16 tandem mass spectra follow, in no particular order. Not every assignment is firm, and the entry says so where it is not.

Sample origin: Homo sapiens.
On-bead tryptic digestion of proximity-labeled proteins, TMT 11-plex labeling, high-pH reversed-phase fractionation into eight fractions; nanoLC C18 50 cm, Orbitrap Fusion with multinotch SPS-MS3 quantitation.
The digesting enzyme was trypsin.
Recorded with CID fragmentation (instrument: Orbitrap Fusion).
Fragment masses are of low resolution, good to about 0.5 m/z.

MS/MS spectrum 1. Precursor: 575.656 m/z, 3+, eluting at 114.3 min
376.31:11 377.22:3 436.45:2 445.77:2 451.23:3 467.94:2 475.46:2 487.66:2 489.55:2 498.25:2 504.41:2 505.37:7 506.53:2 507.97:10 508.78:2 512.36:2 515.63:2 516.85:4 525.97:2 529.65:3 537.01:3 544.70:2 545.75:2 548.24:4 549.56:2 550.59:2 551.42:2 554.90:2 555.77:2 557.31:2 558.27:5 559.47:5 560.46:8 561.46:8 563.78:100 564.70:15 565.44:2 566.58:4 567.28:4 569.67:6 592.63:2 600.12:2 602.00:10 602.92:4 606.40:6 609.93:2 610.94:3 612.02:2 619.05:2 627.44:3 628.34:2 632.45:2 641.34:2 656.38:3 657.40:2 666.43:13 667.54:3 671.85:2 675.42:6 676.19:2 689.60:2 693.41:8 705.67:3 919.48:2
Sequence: [+229.1629]-QTMLESLSTEK[+229.1629]
Probability: 90%
Not ruled out: n/a
Modifications: a TMT 6/10/11-plex tag on the N-terminus and a TMT 6/10/11-plex tag on K11
Molecular formula: C68[13C]8H131N15[15N]2O25S
Calculated mass: 1723.9432 Da
Matched intensity: 22%
Order not fixed by the main ion series: Q1-S6
Peaks accounted for:
y1: 376.31
y2: 505.37
y3: 606.40
y4: 693.41
b6: 919.48
b7-H2O++: 507.97
b9-H2O++: 602.00
b10-H2O++: 666.43
y1 isotope: 377.22
y2 isotope: 506.53

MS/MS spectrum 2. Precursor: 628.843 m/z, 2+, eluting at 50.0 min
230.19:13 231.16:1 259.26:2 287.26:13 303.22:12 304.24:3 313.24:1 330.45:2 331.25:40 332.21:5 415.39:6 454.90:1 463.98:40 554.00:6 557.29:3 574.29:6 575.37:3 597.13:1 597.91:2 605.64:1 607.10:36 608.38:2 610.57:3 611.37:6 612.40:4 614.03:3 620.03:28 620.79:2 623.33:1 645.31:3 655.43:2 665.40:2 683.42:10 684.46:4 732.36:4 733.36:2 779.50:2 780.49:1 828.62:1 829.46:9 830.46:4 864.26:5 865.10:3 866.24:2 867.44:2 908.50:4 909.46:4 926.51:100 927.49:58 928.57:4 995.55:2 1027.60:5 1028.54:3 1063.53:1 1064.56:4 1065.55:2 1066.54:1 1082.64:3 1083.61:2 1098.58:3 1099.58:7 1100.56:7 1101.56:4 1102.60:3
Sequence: [+229.1629]-TPPSAPSQSR
Probability: 99%
Not ruled out: n/a
Modifications: a TMT 6/10/11-plex tag on the N-terminus
Molecular formula: C50[13C]4H90N15[15N]O18
Calculated mass: 1255.6724 Da
Matched intensity: 69%
Order not fixed by the main ion series: P6-Q8
Peaks accounted for:
y5: 574.29
y6: 645.31
y7: 732.36
y8: 829.46
y8++: 415.39
y9: 926.51
y9++: 463.98
b1: 331.25
b4: 612.40
b5: 683.42
b8: 995.55
b9: 1082.64
y5-NH3: 557.29
y9-H2O: 908.50
y9-NH3: 909.46
b5-H2O: 665.40
b9-H2O: 1064.56
a1: 303.22
a5: 655.43
p-H2O++: 620.03
y5 isotope: 575.37
b5 isotope: 684.46
y7 isotope: 733.36
y8 isotope: 830.46
y9 isotope: 927.49
b9 isotope: 1083.61

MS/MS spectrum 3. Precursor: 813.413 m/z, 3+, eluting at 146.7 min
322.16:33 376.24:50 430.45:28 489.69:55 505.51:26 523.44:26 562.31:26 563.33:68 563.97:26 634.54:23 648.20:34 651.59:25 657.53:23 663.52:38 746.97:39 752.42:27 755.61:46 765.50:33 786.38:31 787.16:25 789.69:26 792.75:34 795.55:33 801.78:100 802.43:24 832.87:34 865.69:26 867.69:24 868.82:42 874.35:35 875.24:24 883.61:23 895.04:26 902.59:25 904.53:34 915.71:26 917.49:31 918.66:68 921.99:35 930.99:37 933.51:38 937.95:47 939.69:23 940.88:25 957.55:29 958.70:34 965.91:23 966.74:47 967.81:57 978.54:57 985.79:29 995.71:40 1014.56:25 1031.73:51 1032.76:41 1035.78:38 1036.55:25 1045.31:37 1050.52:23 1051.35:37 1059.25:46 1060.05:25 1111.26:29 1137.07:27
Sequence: [+229.1629]-AFGFNVLFYDPYLSDGVER
Probability: 90%
Not ruled out: n/a
Modifications: a TMT 6/10/11-plex tag on the N-terminus
Molecular formula: C113[13C]4H165N24[15N]O32
Calculated mass: 2437.2157 Da
Matched intensity: 10%
Order not fixed by the main ion series: A1-G3, F4-L7, Y9-Y12, L13-R19
Peaks accounted for:
y11++: 657.53
y16++: 967.81
b7: 978.54
b12++: 832.87
b17-H2O++: 1059.25

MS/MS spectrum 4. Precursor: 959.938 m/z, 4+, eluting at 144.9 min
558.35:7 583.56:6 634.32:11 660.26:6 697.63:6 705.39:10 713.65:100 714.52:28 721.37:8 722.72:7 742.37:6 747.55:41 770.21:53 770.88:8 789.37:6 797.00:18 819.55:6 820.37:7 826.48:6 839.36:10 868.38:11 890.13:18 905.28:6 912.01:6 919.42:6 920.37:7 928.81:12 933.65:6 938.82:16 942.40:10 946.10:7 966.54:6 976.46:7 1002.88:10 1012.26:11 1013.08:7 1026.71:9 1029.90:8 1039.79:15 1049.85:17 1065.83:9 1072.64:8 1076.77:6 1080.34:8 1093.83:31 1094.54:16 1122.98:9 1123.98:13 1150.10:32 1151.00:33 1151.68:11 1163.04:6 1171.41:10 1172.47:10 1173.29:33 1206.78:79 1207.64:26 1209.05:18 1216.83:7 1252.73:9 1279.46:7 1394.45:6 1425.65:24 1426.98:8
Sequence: [+229.1629]-ALMDEEDMDDVVDADEYLIPQQGFFSSPSTSR
Probability: 90%
Not ruled out: n/a
Modifications: a TMT 6/10/11-plex tag on the N-terminus
Molecular formula: C162[13C]4H251N38[15N]O61S2
Calculated mass: 3835.7284 Da
Matched intensity: 52%
Order not fixed by the main ion series: A1-D4, E6-D10, D15-E16, P20-Q22, G23-F24, S27-R32
Peaks accounted for:
y6: 634.32
y7: 721.37
y8: 868.38
y10: 1072.64
y13: 1425.65
y13++: 713.65
y14++: 770.21
y15++: 826.48
y18++: 1029.90
y19++: 1065.83
y20++: 1122.98
y21++: 1172.47
b4: 660.26
b5: 789.37
b10: 1394.45
b11++: 747.55
b12++: 797.00
b16++: 1012.26
b17++: 1093.83
b18++: 1150.10
b19++: 1206.78
b16-H2O++: 1002.88

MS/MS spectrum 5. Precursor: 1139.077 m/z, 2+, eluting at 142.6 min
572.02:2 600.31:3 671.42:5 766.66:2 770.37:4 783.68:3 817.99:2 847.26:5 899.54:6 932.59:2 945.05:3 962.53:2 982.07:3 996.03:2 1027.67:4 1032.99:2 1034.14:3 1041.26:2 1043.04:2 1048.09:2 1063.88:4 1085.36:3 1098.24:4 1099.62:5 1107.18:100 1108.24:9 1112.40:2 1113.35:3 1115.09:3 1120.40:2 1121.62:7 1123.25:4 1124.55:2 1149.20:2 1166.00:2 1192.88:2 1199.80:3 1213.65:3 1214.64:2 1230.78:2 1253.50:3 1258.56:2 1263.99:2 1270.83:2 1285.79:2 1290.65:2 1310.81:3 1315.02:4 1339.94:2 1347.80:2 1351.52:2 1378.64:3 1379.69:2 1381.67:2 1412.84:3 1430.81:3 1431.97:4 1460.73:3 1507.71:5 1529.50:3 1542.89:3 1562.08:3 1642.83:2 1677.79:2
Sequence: [+229.1629]-AVAEAVETGEEDVIM[+15.9949]EALR
Probability: 90%
Not ruled out: n/a
Modifications: a TMT 6/10/11-plex tag on the N-terminus and oxidation on M15
Molecular formula: C93[13C]4H162N23[15N]O36S
Calculated mass: 2276.1409 Da
Matched intensity: 13%
Order not fixed by the main ion series: A1-E4, T8-E11, V13-I14, M15-R19
Peaks accounted for:
y8: 962.53
y12: 1378.64
y13: 1507.71
y15: 1677.79
b4: 600.31
b5: 671.42
b6: 770.37
b7: 899.54
b12: 1430.81
b14: 1642.83
y12 isotope: 1379.69

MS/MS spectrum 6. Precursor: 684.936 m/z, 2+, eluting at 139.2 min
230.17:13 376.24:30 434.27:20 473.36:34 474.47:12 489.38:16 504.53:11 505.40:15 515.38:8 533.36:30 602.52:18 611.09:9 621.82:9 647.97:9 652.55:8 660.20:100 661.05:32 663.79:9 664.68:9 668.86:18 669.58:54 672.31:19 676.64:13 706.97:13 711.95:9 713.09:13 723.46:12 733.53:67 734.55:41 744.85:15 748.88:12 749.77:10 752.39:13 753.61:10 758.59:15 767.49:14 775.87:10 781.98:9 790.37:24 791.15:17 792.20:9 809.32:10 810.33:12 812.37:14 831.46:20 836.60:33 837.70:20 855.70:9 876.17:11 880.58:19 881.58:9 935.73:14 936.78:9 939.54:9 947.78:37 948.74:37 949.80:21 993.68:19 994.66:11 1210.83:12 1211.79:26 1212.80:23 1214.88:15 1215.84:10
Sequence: [+229.1629]-GFVFSLIK[+229.1629]
Probability: 98%
Not ruled out: n/a
Modifications: a TMT 6/10/11-plex tag on the N-terminus and a TMT 6/10/11-plex tag on K8
Molecular formula: C62[13C]8H111N11[15N]2O14
Calculated mass: 1367.8583 Da
Matched intensity: 24%
Order not fixed by the main ion series: G1-F2, F4-S5
Peaks accounted for:
y1: 376.24
y2: 489.38
y3: 602.52
y5: 836.60
y6: 935.73
b2: 434.27
b3: 533.36
b5: 767.49
b6: 880.58
b7: 993.68
b3-H2O: 515.38
a3: 505.40
y5 isotope: 837.70
b6 isotope: 881.58
y6 isotope: 936.78
b7 isotope: 994.66

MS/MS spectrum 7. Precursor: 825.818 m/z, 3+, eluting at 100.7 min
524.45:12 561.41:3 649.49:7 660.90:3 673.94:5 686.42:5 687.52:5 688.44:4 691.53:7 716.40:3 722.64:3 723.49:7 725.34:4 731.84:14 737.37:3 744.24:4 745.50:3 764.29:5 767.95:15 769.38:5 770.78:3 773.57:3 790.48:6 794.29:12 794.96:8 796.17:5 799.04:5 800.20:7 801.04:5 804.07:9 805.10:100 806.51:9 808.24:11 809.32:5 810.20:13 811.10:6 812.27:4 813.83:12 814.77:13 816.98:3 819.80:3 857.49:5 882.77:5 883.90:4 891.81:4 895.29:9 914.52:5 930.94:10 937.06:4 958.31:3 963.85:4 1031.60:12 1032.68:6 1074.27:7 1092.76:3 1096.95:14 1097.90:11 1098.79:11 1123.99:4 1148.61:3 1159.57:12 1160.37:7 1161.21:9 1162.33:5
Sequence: [+229.1629]-VSTVAGIGIQGTDK[+229.1629]EGGAK[+229.1629]
Probability: 90%
Not ruled out: n/a
Modifications: a TMT 6/10/11-plex tag on the N-terminus, a TMT 6/10/11-plex tag on K14 and a TMT 6/10/11-plex tag on K19
Molecular formula: C99[13C]12H190N25[15N]3O34
Calculated mass: 2474.4313 Da
Matched intensity: 13%
Order not fixed by the main ion series: S2-V4, G6-I7, I9-Q10, G11-D13, K14-E15, G16-K19
Peaks accounted for:
y4: 561.41
y6++: 524.45
y9++: 660.90
y12++: 810.20
y14++: 895.29
y15++: 930.94
y18++: 1074.27
b7: 857.49
b8: 914.52

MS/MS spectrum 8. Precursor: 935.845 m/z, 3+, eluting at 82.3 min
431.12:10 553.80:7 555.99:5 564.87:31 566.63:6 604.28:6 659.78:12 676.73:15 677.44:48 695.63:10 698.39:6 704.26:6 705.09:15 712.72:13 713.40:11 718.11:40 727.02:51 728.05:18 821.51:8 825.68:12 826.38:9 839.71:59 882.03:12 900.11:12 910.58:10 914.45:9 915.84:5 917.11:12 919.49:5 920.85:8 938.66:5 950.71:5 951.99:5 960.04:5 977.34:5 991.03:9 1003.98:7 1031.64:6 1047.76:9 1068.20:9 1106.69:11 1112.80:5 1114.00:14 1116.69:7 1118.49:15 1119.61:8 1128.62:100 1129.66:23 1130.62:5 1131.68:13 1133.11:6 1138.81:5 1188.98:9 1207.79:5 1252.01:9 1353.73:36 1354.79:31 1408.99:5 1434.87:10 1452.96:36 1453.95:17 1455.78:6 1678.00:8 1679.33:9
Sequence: [+229.1629]-QRPTLLPATGSTPQPGSSQQIQQR
Probability: 99%
Not ruled out: n/a
Modifications: a TMT 6/10/11-plex tag on the N-terminus
Molecular formula: C116[13C]4H202N37[15N]O39
Calculated mass: 2804.5096 Da
Matched intensity: 68%
Order not fixed by the main ion series: Q1-T4, P7-A8, G10-S11, P13-Q14, G16-S17, Q23-R24
Peaks accounted for:
y3: 431.12
y9: 1031.64
y10: 1128.62
y10++: 564.87
y12: 1353.73
y12++: 677.44
y19++: 991.03
y20++: 1047.76
b4: 712.72
b5: 825.68
b6: 938.66
b8: 1106.69
b9: 1207.79
b11++: 676.73
b12: 1452.96
b12++: 727.02
b14: 1678.00
b14++: 839.71
b17++: 960.04
b18++: 1003.98
b20++: 1131.68
b22++: 1252.01
b12-H2O: 1434.87
b12-H2O++: 718.11
a6: 910.58
y10 isotope: 1129.66
y12 isotope: 1354.79
b12 isotope: 1453.95

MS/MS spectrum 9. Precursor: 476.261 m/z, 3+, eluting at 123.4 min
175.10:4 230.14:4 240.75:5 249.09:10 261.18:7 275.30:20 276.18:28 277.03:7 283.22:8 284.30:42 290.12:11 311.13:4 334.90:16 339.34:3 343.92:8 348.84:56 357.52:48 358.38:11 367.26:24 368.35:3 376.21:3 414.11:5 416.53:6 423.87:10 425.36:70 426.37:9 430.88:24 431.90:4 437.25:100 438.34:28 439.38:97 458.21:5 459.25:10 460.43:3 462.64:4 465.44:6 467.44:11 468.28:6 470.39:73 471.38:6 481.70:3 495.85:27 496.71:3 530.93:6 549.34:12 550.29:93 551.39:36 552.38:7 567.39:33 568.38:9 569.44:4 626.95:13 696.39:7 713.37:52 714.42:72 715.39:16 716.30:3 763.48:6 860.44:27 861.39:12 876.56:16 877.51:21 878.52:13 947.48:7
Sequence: [+229.1629]-HLSFYIFDR
Probability: 99%
Not ruled out: n/a
Modifications: a TMT 6/10/11-plex tag on the N-terminus
Molecular formula: C66[13C]4H100N15[15N]O16
Calculated mass: 1425.7608 Da
Matched intensity: 70%
Order not fixed by the main ion series: none
Peaks accounted for:
y1: 175.10
y2: 290.12
y3: 437.25
y4: 550.29
y5: 713.37
y6: 860.44
y6++: 430.88
y7: 947.48
y8++: 530.93
b1: 367.26
b2++: 240.75
b3: 567.39
b3++: 284.30
b4: 714.42
b5: 877.51
b5++: 439.38
b6++: 495.85
b8++: 626.95
b3-H2O: 549.34
a1: 339.34
y5++ or b4++: 357.52
p-H2O+++: 470.39
b1 isotope: 368.35
y3 isotope: 438.34
y4 isotope: 551.39
b3 isotope: 568.38
b4 isotope: 715.39
y6 isotope: 861.39
b5 isotope: 878.52

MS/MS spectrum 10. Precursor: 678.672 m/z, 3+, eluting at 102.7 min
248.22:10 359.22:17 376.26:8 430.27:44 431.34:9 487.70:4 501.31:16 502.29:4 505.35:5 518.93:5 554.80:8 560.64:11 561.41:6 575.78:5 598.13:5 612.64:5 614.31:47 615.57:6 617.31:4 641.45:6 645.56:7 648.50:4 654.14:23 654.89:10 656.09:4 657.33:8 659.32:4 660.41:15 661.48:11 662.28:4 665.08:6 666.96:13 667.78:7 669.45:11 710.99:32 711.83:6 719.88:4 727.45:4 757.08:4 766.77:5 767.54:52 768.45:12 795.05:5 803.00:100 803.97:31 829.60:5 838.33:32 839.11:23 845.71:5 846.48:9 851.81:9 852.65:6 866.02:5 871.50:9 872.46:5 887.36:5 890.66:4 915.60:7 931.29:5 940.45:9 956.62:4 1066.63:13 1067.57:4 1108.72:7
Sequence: [+229.1629]-DSEC[+57.0215]QTEDILIAAPSR
Probability: 99%
Not ruled out: n/a
Modifications: a TMT 6/10/11-plex tag on the N-terminus and carbamidomethylation on C4
Molecular formula: C81[13C]4H141N22[15N]O32S
Calculated mass: 2032.9938 Da
Matched intensity: 53%
Order not fixed by the main ion series: S2-C4, Q5-I9, P14-R16
Peaks accounted for:
y3: 359.22
y4: 430.27
y5: 501.31
y6: 614.31
y7: 727.45
y12++: 657.33
y15++: 845.71
b9++: 654.14
b10++: 710.99
b11++: 767.54
b12++: 803.00
b13++: 838.33
y10-H2O: 1066.63
y4 isotope: 431.34
y5 isotope: 502.29
y10-H2O isotope: 1067.57

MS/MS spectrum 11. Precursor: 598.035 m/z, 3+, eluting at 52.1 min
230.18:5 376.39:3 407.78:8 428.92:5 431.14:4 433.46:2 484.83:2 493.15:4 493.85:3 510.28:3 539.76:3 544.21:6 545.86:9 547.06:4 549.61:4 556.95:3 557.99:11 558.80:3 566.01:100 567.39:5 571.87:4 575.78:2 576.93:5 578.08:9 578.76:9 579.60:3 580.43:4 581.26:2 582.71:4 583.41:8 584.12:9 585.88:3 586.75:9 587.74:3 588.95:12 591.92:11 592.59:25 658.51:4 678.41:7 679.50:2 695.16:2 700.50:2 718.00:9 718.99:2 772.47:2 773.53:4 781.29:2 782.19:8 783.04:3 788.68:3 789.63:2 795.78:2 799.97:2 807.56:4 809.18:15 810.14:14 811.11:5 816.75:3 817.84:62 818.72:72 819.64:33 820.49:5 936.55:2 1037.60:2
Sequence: [+229.1629]-K[+229.1629]IREESNTK[+229.1629]
Probability: 90%
Not ruled out: n/a
Modifications: a TMT 6/10/11-plex tag on the N-terminus, a TMT 6/10/11-plex tag on K1 and a TMT 6/10/11-plex tag on K9
Molecular formula: C69[13C]12H141N18[15N]3O23
Calculated mass: 1791.0823 Da
Matched intensity: 6%
Order not fixed by the main ion series: K1-I2, S6-N7
Peaks accounted for:
y1: 376.39
y4: 678.41
y5: 807.56
y6: 936.55
b2: 700.50
b5++: 557.99
b7++: 658.51
y4 isotope: 679.50

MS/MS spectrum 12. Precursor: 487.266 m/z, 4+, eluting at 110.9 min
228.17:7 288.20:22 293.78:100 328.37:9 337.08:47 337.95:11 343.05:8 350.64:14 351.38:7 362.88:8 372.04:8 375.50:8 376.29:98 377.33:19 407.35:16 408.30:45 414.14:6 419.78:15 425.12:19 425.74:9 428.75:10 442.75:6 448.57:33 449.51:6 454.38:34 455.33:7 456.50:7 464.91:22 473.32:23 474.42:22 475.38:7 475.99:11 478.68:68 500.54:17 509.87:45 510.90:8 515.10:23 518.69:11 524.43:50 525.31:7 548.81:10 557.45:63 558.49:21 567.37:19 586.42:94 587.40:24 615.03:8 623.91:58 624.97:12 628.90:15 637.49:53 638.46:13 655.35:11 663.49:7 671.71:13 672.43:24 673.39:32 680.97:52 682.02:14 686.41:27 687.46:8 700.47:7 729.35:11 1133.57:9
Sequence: [+229.1629]-AGDISC[+57.0215]NADINPLK[+229.1629]
Probability: 99%
Not ruled out: n/a
Modifications: a TMT 6/10/11-plex tag on the N-terminus, carbamidomethylation on C6 and a TMT 6/10/11-plex tag on K14
Molecular formula: C77[13C]8H142N20[15N]2O27S
Calculated mass: 1945.0345 Da
Matched intensity: 52%
Order not fixed by the main ion series: A1-D3, I4-S5
Peaks accounted for:
y1: 376.29
y3: 586.42
y4: 700.47
y5++: 407.35
y6++: 464.91
y7++: 500.54
y8++: 557.45
y9++: 637.49
b3: 473.32
b5: 673.39
b8++: 509.87
b9: 1133.57
b9++: 567.37
b10++: 623.91
b12++: 729.35
b5-H2O: 655.35
b10-H2O++: 615.03
y3++ or b4++: 293.78
b11++ or y10++: 680.97
y1 isotope: 377.33
y3 isotope: 587.40

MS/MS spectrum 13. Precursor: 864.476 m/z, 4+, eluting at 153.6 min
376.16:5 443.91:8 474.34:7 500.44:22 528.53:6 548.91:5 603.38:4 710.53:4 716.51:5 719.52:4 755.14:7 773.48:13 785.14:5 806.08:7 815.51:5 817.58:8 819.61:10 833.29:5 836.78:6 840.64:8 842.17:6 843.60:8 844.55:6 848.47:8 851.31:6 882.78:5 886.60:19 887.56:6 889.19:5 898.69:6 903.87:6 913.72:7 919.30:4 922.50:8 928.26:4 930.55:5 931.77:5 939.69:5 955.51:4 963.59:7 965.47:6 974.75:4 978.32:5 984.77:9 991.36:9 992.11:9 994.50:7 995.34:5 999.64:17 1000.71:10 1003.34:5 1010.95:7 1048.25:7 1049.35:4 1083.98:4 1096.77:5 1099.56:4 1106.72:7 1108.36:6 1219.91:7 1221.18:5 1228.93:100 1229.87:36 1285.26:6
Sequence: [+229.1629]-AQVTSGLLPFPEVTLQALGEDEITLESVLR
Probability: 90%
Not ruled out: n/a
Modifications: a TMT 6/10/11-plex tag on the N-terminus
Molecular formula: C152[13C]4H257N36[15N]O50
Calculated mass: 3453.8810 Da
Matched intensity: 47%
Order not fixed by the main ion series: A1-V3, T4-G6, P11-A17, L18-E22, T24-L25, S27-R30
Peaks accounted for:
y4: 474.34
y5: 603.38
y7: 817.58
y8: 930.55
y20++: 1106.72
y22++: 1228.93
y23++: 1285.26
b3: 528.53
b6: 773.48
b7: 886.60
b7++: 443.91
b8: 999.64
b9: 1096.77
b17++: 991.36
y18-H2O++: 984.77
a3 or b8++: 500.44
b7 isotope: 887.56
b8 isotope: 1000.71

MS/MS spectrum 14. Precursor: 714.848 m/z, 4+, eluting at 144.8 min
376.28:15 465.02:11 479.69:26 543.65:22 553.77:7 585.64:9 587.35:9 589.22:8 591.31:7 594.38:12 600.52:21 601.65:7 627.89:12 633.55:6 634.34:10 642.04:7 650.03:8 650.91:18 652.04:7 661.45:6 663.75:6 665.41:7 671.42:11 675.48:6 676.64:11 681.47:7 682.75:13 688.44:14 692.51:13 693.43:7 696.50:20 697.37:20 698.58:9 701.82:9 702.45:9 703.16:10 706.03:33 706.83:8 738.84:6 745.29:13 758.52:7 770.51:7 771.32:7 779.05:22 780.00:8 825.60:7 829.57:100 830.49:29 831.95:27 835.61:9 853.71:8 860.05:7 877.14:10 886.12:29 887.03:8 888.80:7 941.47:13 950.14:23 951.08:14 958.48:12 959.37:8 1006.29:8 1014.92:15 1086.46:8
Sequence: [+229.1629]-EVEELEQLTQQLMQDM[+15.9949]EHPQR
Probability: 55%
Not ruled out: [+229.1629]-EVEELEQLTQQLM[+15.9949]QDMEHPQR (35%)
The peaks do not settle the modification site.
Peaks accounted for (top candidate):
y9++: 594.38
y10++: 650.91
y14++: 886.12
y15++: 950.14
y16++: 1014.92
b3: 587.35
b6: 958.48
b7: 1086.46
b12++: 835.61
b10-H2O++ or y11-H2O++: 706.03
y12++ or b11++: 779.05
y13++ or b5: 829.57
b6 isotope: 959.37

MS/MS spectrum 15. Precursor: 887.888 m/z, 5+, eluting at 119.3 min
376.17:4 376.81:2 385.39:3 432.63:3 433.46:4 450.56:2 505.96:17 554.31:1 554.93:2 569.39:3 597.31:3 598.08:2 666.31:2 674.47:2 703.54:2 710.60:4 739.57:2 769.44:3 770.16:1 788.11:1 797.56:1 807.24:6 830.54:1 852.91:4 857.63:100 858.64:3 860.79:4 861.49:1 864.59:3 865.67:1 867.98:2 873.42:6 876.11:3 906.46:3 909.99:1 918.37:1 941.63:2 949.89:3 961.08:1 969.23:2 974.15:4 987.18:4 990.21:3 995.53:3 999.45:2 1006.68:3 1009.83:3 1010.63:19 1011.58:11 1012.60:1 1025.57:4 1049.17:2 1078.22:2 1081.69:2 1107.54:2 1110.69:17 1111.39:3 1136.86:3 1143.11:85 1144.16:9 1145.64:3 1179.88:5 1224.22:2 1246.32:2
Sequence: [+229.1629]-TTHLSIQPPSADLEVQAGQEDVK[+229.1629]LPEGPVHEGAGLK[+229.1629]
Probability: 99%
Not ruled out: n/a
Modifications: a TMT 6/10/11-plex tag on the N-terminus, a TMT 6/10/11-plex tag on K23 and a TMT 6/10/11-plex tag on K36
Molecular formula: C187[13C]12H323N48[15N]3O62
Calculated mass: 4434.4003 Da
Matched intensity: 42%
Order not fixed by the main ion series: T1-H3, L4-S5, I6-Q7, P9-D12, L13-Q16, A17-L35
Peaks accounted for:
y1: 376.17
y28+++: 1110.69
y29+++: 1143.11
b3: 569.39
b5: 769.44
b5++: 385.39
b7: 1010.63
b7++: 505.96
b12++: 739.57
b16++: 974.15
b6-H2O: 864.59
b6-H2O isotope: 865.67
b7 isotope: 1011.58

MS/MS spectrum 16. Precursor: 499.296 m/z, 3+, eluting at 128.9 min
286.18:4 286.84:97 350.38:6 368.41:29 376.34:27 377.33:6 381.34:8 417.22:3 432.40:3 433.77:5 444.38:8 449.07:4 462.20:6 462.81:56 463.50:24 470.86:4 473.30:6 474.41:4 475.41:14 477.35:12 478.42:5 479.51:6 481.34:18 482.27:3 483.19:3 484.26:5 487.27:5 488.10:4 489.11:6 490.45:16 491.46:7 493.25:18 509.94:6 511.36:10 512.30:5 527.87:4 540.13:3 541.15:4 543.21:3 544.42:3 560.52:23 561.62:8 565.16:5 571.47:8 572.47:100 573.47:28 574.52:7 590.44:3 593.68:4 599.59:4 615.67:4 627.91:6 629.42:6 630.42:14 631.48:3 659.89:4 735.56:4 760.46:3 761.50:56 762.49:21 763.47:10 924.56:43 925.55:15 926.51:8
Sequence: [+229.1629]-VPGFMYPVK[+229.1629]
Probability: 99%
Not ruled out: n/a
Modifications: a TMT 6/10/11-plex tag on the N-terminus and a TMT 6/10/11-plex tag on K9
Molecular formula: C67[13C]8H116N12[15N]2O15S
Calculated mass: 1494.8674 Da
Matched intensity: 62%
Order not fixed by the main ion series: V1-F4
Peaks accounted for:
y1: 376.34
y2: 475.41
y3: 572.47
y3++: 286.84
y4: 735.56
y4++: 368.41
y5++: 433.77
b4: 630.42
b5: 761.50
b6: 924.56
b6++: 462.81
b7++: 511.36
y1 isotope: 377.33
y3 isotope: 573.47
b4 isotope: 631.48
b5 isotope: 762.49
b6 isotope: 925.55